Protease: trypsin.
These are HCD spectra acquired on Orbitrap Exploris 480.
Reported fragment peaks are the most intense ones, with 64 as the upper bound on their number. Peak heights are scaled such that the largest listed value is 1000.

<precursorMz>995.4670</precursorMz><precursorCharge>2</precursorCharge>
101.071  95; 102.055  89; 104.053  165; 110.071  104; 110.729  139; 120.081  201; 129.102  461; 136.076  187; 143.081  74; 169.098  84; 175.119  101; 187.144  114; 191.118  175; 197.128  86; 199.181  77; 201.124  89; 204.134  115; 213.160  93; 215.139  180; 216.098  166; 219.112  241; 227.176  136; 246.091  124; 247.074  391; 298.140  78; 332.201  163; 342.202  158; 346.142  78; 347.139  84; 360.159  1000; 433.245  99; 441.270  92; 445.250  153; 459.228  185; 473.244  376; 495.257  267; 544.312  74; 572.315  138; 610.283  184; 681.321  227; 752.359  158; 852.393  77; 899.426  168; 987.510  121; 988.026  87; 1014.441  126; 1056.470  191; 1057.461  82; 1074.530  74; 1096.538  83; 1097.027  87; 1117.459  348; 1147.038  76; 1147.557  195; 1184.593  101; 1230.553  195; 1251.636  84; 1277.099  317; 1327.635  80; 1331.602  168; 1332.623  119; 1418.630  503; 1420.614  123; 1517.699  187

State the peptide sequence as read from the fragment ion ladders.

The precursor appears at m/z 995.4670 with charge 2+; its neutral mass is 1988.919 Da.

y series, reading in from the C-terminus, initial value water plus a proton (19.018):
y2 204.134: +185.116 = a gap consistent with G + K
y4 495.257: +291.123 = a gap consistent with Q + Y
y5 610.283: +115.026 = D
y6 681.321: +71.038 = A
y7 752.359: +71.038 = A
y8 899.426: +147.067 = F
y9 1014.441: +115.015 = D
y10 1117.459: +103.018 = C
y11 1230.553: +113.094 = L/I
y12 1331.602: +101.049 = T
y13 1418.630: +87.028 = S
y14 1517.699: +99.069 = V
Delta mass, final y ion to intact peptide (MH+): 472.23 = residues not identified by this step

The b ions, taken from the N-terminus, build up from a proton (1.007):
b2 247.074: +246.067 = a gap consistent with D + M
b3 360.159: +113.085 = L/I
b4 473.244: +113.085 = L/I
b5 572.315: +99.071 = V

The steps fix {246.067}LLVSTLCDFAAD{291.123}{185.116}, where a mass stands for residues that they leave open. L stands for leucine or isoleucine, which have the same mass.

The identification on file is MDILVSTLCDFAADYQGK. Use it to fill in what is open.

MD weighs 246.067, for the gap of 246.067.
YQ weighs 291.122, for the gap of 291.123.
GK weighs 185.116, for the gap of 185.116.
Peptide mass: 1988.922 Da (calculated).

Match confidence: very strong
Peak identities: 204.13 [y2]; 495.26 [y4]; 610.28 [y5]; 681.32 [y6]; 752.36 [y7]; 899.43 [y8]; 1014.44 [y9]; 1117.46 [y10]; 1230.55 [y11]; 1331.60 [y12]; 1418.63 [y13]; 1517.70 [y14]; 247.07 [b2]; 360.16 [b3]; 473.24 [b4]; 572.32 [b5]; 129.10 [y1-H2O]; 445.25 [a4]; 143.08 [AA internal]; 187.14 [TL-CO internal]; 191.12 [FA-CO internal]; 197.13 [TL-H2O internal]; 199.18 [IL-CO internal]; 213.16 [LV internal]; 215.14 [TL internal]; 219.11 [FA internal]; 227.18 [IL internal]; 342.20 [DIL internal]; 441.27 [DILV internal]; 101.07 [imm Q]; 104.05 [imm M]; 120.08 [imm F]; 136.08 [imm Y]